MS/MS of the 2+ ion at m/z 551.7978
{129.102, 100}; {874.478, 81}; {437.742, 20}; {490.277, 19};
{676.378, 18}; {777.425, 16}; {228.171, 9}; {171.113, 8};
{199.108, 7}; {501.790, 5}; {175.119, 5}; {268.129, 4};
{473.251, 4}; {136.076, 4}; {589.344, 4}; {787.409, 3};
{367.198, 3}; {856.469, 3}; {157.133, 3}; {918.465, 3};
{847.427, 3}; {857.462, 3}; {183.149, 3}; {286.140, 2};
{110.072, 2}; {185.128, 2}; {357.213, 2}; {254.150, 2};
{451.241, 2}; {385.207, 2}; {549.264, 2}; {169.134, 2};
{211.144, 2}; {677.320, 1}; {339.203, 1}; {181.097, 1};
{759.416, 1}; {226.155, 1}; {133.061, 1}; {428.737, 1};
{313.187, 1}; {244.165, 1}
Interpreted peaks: 157.133 is a2, 175.119 is y1, 185.128 is b2, 228.171 is a3, 313.187 is b4, 549.264 is y5, 677.320 is y6, 847.427 is y8, 918.465 is y9
Interpretation: ALAGLQSASER
Probability: 90%
Modified residues: none
Monoisotopic mass: 1101.5778 Da
Error: +2.9 ppm
Intensity explained: 8%
Cleavages seen: 6 of 10
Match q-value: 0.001
Protein match: Sensor histidine kinase NarS (narS, O53857)
Species: Mycobacterium tuberculosis
Neutral mass: 1101.581 Da

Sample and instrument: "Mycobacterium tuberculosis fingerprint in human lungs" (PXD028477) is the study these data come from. The study's record names Homo sapiens and Mycobacterium tuberculosis H37Rv. Sample conditions: material: exhaled breath condensate; extract: total protein, trypsin digest. Digested with trypsin. MS/MS acquired on Q Exactive HF-X.